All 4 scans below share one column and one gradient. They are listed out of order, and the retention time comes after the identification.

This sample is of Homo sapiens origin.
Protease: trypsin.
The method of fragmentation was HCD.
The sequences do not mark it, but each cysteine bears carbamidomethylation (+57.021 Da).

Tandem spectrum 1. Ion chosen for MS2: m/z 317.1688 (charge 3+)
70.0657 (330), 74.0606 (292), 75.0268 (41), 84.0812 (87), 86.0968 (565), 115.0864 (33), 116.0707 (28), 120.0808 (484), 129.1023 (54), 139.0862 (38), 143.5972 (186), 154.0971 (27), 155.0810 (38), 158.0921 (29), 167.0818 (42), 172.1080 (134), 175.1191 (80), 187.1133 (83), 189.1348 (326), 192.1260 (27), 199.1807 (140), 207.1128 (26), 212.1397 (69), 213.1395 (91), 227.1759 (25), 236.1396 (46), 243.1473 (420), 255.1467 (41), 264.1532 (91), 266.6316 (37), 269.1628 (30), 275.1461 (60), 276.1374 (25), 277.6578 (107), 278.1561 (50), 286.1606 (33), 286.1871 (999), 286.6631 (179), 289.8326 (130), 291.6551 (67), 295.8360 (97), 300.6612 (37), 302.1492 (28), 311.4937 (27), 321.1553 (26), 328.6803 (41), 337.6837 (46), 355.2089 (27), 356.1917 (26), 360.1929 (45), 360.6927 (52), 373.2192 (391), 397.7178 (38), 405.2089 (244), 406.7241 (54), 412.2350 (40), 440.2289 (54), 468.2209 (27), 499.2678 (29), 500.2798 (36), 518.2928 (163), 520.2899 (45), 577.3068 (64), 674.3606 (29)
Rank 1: M(+15.99)KPGFSPR(+14.02) - confident, 99%
Ions assigned:
Imm-P	70.0657
Imm-K-17	84.0812
Imm-F	120.0808
y2^2+	143.5972
PG internal	155.0810
y1-17	172.1080
y3^2+	187.1133
y1	189.1348
b2-64	212.1397
y2-17	269.1628
b2	276.1374
y2	286.1871
prec-64^3+	295.8360
PGF internal	302.1492
prec-17^3+	311.4937
y6-18^2+	328.6803
y6^2+	337.6837
y3-18	355.2089
y3-17	356.1917
y3	373.2192
y4	520.2899
y5	577.3068
y6	674.3606
RT (min): 11.6

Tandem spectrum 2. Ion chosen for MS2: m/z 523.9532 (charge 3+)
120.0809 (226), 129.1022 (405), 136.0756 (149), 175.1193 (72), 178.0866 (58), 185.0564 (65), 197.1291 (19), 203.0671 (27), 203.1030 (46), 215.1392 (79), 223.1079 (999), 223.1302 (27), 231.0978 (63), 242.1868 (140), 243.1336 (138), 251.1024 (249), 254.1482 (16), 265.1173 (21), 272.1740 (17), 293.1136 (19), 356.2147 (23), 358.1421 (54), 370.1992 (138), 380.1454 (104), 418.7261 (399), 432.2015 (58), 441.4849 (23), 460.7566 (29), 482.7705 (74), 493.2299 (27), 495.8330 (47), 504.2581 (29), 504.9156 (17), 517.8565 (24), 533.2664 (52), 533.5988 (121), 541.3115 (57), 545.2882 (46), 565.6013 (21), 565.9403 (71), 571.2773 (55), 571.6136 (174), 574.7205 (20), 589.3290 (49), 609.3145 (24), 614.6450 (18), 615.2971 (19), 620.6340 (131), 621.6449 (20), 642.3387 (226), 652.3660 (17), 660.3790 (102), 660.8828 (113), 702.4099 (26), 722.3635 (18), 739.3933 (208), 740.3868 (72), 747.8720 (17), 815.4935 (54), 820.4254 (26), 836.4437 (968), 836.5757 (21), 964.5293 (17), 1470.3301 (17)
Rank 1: SYELLKPPPICPR - confident, 99%
Ions assigned:
Imm-Y	136.0756
y1	175.1193
EL-28 internal	215.1392
a2	223.1079
LK internal	242.1868
EL internal	243.1336
b2	251.1024
YE-28 internal	265.1173
y2	272.1740
YE internal	293.1136
y6^2+	370.1992
b3	380.1454
y7^2+	418.7261
y3	432.2015
y8^2+	482.7705
b4	493.2299
y4	545.2882
y5	642.3387
y11^2+	660.3790
y11^2+ iso1	660.8828
y6-17	722.3635
y6	739.3933
y7	836.4437
RT (min): 46.4

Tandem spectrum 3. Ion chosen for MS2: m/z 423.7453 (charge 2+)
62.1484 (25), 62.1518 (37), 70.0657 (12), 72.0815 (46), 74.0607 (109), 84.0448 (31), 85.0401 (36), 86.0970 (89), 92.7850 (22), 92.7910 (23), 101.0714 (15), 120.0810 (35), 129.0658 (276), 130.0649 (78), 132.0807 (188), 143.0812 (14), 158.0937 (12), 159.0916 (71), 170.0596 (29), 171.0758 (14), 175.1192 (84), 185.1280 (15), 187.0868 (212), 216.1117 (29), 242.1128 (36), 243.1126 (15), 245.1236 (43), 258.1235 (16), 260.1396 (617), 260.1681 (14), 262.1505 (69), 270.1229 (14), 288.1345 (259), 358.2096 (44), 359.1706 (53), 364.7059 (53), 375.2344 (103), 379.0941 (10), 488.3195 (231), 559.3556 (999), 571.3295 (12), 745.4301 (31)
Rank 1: TWALLSR - confident, 99%
Ions assigned:
a1	74.0607
Imm-L/I	86.0970
y1-17	158.0937
Imm-W	159.0916
y1	175.1192
AL internal	185.1280
y2-17	245.1236
WA internal	258.1235
a2	260.1396
y2	262.1505
b2-18	270.1229
b2	288.1345
y3-17	358.2096
b3	359.1706
y6-17^2+	364.7059
y3	375.2344
y4	488.3195
y5	559.3556
y6	745.4301
RT (min): 48.4

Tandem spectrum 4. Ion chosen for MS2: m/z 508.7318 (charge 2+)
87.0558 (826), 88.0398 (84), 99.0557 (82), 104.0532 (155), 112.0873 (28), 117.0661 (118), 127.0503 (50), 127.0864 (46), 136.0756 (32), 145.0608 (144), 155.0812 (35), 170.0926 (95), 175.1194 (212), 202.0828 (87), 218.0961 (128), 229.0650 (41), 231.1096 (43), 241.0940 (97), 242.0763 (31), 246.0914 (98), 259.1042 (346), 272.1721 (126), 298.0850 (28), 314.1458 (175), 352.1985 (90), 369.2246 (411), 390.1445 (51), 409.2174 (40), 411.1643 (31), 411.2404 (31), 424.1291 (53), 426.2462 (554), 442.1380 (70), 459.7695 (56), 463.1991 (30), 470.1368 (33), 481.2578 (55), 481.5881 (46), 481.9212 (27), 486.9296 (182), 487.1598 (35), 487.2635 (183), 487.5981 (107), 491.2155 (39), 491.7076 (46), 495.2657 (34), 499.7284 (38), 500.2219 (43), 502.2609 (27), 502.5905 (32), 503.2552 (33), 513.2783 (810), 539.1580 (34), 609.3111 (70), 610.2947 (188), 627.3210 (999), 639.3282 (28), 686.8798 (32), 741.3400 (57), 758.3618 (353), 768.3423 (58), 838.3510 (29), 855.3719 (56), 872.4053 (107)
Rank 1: GSNMNSGPPR - confident, 99%
Ions assigned:
Imm-N	87.0558
Imm-M	104.0532
Imm-R-17	112.0873
a2	117.0661
b2-18	127.0503
GP-28 internal	127.0864
b2	145.0608
GP internal	155.0812
y1	175.1194
SN internal	202.0828
NM-28 internal	218.0961
a3	231.1096
b3-18	241.0940
b3-17	242.0763
NM internal	246.0914
b3	259.1042
y2	272.1721
y3-17	352.1985
y3	369.2246
b4	390.1445
y4-17	409.2174
y4	426.2462
b5-17	487.1598
y5-18	495.2657
prec-18^2+	499.7284
prec-17^2+	500.2219
y5	513.2783
y6-18	609.3111
y6-17	610.2947
y6	627.3210
y7-17	741.3400
y7	758.3618
y8-17	855.3719
y8	872.4053
RT (min): 9.8